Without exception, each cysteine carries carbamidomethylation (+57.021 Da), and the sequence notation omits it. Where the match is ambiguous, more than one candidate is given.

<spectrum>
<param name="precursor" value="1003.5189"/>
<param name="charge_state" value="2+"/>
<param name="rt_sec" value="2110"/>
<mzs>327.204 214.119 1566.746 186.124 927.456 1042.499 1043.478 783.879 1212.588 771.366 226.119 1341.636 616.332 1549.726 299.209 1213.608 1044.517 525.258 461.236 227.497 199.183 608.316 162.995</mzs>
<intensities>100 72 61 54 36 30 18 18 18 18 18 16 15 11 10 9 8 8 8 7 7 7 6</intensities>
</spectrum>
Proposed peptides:
- NVLLPQEGLN[Deamidated]GVYFENAK, confident, 99%
Modified residues: deamidation on N10
Elemental formula: C91H140N22O29
Intensity explained: 84%
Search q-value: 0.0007
Residues the ladder does not order: N1-V2, P5-Q6, G8-L9, G11-V12, Y13-F14, E15-K18
Explained peaks:
* 186.124 = a2
* 214.119 = b2
* 226.119 = PQ internal
* 299.209 = a3
* 327.204 = b3
* 461.236 = y4
* 771.366 = y6
* 783.879 = y14++
* 927.456 = y8
* 1042.499 = y9
* 1212.588 = y11
* 1341.636 = y12
* 1549.726 = y14-NH3
* 1566.746 = y14

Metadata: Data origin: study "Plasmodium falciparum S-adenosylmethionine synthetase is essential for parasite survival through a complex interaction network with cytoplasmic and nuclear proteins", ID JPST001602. Conditions of this sample: organism: Plasmodium falciparum; strain: NF54; extract: streptavidin pull-down of biotinylated proteins; method: nanoLC-MS/MS Orbitrap Exploris 480 DDA positive mode. The digest was prepared with trypsin. Dissociation method: HCD.